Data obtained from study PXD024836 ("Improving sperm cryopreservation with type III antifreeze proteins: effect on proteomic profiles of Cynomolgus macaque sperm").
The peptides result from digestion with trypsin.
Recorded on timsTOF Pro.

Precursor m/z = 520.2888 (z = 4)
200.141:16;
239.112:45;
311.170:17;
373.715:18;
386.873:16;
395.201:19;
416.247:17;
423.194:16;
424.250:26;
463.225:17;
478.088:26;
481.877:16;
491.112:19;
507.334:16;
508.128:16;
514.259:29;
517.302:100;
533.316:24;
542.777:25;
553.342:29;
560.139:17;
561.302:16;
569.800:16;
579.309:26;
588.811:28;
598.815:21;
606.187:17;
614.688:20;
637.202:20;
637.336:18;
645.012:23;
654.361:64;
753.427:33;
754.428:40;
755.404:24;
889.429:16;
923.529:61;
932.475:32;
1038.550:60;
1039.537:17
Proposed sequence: KPVNLHTIHDGIVHTIQR (prob. 0.90)
Modifications: none
Chemical formula: C92H152N30O25
Error: -13.6 ppm
Cleavages seen: 5 of 17
Precursor neutral mass: 2077.126 Da
Order taken from the database: K1-H9, G11-I12, T15-R18
Matched peaks:
311.170  PVN internal
423.194  IHDG internal
424.250  PVNL internal
517.302  y4
569.800  b10-NH3++
579.309  y10-H2O++
637.336  y5-NH3
654.361  y5
753.427  y6
923.529  y8
1038.550  y9